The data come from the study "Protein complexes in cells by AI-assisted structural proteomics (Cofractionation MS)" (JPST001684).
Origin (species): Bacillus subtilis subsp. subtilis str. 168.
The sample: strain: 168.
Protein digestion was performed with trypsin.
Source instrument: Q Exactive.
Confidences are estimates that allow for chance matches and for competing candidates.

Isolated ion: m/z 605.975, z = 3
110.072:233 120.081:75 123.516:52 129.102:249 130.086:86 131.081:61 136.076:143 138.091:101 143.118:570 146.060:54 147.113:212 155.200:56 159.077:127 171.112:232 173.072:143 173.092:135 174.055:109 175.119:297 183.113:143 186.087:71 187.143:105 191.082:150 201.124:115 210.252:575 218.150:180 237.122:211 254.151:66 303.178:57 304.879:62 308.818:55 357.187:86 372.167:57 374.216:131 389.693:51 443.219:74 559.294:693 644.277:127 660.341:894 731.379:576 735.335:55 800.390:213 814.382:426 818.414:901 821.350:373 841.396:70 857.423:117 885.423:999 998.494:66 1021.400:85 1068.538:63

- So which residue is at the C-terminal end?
  The residue is arginine (R).

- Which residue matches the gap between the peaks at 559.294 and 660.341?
  A gap of 101.047 fits threonine (T), residue mass 101.048.

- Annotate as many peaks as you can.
  175.119: y1 +R | 303.178: y2 +Q | 374.216: y3 +A | 559.294: y5 +GQ | 660.341: y6 +T | 731.379: y7 +A | 818.414: y8 +S | 372.167: b3 +AYH | 644.277: b6 +GNT | 814.382: b8 +LG | 885.423: b9 +A | 443.219: b9^2+ | 998.494: b10 +L | 357.187: y3-17 | 857.423: a9 | 131.081: int(SA-28) | 143.118: int(LG-28) | 159.077: int(SA) | 171.112: int(LG) | 173.092: int(AT) | 183.113: int(LS-18) | 186.087: int(GQ) | 201.124: int(LS) | 110.072: imm(H) | 136.076: imm(Y)

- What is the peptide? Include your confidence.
  AYHGNTLGALSATGQAQR [99%]

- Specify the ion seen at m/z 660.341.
  Assignment for m/z 660.341: y6, i.e. the last 6 residues (TGQAQR), charge 1+.